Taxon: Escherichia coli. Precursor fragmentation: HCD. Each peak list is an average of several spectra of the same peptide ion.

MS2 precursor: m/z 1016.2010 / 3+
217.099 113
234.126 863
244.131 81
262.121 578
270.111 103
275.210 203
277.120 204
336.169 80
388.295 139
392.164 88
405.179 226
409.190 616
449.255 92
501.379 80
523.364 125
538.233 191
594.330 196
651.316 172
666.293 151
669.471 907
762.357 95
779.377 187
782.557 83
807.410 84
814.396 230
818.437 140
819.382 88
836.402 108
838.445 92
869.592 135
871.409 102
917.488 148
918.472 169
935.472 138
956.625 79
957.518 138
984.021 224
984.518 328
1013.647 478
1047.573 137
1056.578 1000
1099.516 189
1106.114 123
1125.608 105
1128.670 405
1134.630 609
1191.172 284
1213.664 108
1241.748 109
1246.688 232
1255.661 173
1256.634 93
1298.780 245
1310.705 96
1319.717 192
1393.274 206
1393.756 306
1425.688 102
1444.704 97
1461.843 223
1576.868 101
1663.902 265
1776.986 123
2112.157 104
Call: NFFEQLGVPTHLSDYGLDGSSIPALLKK
Probability: 0.99
Calculated mass: 3045.5811 Da
Marked peaks: y(2) 275.210; y(3) 388.295; y(4) 501.379; y(6) 669.471; y(7) 782.557; y(8) 869.592; y(9) 956.625; y(10) 1013.647; y(11) 1128.670; y(12) 1241.748; y(13) 1298.780; y(14) 1461.843; y(15) 1576.868; y(16) 1663.902; y(17) 1776.986; y(20) 2112.157; y(20)++ 1056.578; y(21)++ 1106.114; y(22)++ 1134.630; y(23)++ 1191.172; y(25)++ 1319.717; b(2) 262.121; b(3) 409.190; b(4) 538.233; b(5) 666.293; b(6) 779.377; b(7) 836.402; b(8) 935.472; y(20)-H2O++ 1047.573; y(22)-H2O++ 1125.608; y(24)-NH3++ 1246.688; y(25)-H2O++ 1310.705; b(3)-NH3 392.164; b(6)-NH3 762.357; a(2) 234.126; internal-FE 277.120; internal-PTH 336.169; internal-FEQ 405.179; internal-PTHL 449.255; internal-PALLK 523.364; internal-PTHLSD 651.316